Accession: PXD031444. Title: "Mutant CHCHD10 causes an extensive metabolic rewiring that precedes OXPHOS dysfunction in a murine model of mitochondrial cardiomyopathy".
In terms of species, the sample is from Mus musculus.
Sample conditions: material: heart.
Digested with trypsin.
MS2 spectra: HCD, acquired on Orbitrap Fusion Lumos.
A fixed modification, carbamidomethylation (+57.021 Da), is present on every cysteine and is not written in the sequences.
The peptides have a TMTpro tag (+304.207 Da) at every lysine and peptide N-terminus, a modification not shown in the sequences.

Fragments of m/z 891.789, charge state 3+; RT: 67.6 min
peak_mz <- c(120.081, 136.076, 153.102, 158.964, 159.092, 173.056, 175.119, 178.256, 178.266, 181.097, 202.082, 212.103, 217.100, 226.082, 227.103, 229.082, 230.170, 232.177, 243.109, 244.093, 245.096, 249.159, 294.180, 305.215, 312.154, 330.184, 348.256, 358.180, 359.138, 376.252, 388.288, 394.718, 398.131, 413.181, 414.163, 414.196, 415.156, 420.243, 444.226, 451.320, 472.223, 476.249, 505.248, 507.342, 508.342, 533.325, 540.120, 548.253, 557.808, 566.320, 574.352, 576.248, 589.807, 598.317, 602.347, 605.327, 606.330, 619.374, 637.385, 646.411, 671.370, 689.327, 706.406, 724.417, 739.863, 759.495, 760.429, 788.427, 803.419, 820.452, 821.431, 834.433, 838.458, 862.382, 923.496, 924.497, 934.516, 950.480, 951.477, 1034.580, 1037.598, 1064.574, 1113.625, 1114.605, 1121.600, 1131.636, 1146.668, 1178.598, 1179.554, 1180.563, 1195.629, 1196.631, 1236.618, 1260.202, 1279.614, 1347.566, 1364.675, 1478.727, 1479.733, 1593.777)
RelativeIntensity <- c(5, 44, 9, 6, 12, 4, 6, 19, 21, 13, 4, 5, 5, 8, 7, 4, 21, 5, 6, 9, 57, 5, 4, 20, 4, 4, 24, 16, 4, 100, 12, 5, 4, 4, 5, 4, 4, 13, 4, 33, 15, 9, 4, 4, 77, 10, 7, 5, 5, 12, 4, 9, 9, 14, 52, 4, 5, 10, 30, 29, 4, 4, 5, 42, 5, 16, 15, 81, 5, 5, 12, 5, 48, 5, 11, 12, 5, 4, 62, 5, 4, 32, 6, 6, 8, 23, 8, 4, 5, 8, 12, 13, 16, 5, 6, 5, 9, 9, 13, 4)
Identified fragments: y1 451.320, y2 508.342, y3 637.385, y4 724.417, y5 838.458, y8 1195.629, y8++ 598.317, b1 376.252, b3 602.347, b4 788.427, b6 1064.574, b7 1121.600, b8 1236.618, b9 1364.675, b10 1478.727, y3-H2O 619.374, y4-H2O 706.406, y5-H2O 820.452, y5-NH3 821.431, y6-NH3 934.516, y7-CH4SO 1034.580, y8-CH4SO 1131.636, y8-NH3 1178.598, y8-CH4SO++ 566.320, y8-NH3++ 589.807, a1 348.256, a3 574.352, a4 760.429, int. GD 173.056, int. NS 202.082, int. NP 212.103, int. PM(ox)-CO 217.100, int. PE 227.103, int. QN 243.109, int. DQ 244.093, int. PM(ox) 245.096, int. PM(ox)L 358.180, int. NPM(ox) 359.138, int. PEW 413.181, int. IGDQ 414.196, int. GDQN 415.156, int. NPM(ox)L 472.223, int. PEWY 576.248, int. PEWYI 689.327, immonium Y 136.076, immonium W 159.092, cleaved tag 305.215, y8 M+1 1196.631, b10 M+1 1479.733
Proposed peptides:
#1 APEWYIGDQNPM(ox)LNSEGK 99%
Chemical formula: C106[13C]14H183N25[15N]4O37S
Calculated monoisotopic mass: 2672.3401 Da
Explained intensity: 68%
Bond coverage: 13 of 17
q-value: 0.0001
Protein: Selenoprotein P (Selenop, P70274)
Order not shown by the fragments: P2-E3, Y5-I6, P11-L13